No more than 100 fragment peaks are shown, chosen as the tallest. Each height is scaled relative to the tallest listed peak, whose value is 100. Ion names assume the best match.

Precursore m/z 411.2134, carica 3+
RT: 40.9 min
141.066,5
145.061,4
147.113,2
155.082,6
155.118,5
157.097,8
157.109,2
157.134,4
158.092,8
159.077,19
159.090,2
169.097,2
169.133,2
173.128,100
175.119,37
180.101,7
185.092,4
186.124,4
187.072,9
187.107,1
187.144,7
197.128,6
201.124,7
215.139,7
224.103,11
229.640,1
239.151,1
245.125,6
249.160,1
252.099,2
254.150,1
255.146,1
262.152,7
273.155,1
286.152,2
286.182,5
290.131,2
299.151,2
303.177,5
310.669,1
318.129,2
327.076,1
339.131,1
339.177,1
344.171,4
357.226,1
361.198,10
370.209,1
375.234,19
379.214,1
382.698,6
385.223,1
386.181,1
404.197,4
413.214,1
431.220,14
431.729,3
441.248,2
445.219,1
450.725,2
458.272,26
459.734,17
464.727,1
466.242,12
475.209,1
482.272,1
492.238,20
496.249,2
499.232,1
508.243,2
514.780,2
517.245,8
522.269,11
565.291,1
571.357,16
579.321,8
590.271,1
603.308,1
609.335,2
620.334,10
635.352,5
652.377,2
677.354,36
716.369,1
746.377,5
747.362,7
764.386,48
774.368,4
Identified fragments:
ion	m/z
y1	175.12
y3++	186.12
y4	458.27
y4++	229.64
y5++	273.16
b3++	201.12
b6++	344.17
b7	774.37
y1-H2O	157.11
y1-NH3	158.09
y2-NH3	255.15
y4-NH3	441.25
Candidates: {"MLRGNDSSVPR": 0.75}
Precursor neutral mass: 1230.618 Da
Probably co-isolated: TVDGPSGKMWR (3+), giving y2 361.20, y3 492.24, y4 620.33, y5 677.35, y6 764.39

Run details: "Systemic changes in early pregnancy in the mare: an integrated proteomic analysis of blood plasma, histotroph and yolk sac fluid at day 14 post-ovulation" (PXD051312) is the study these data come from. Derived from Equus caballus. Proteolytic enzyme: trypsin. Acquired with HCD fragmentation.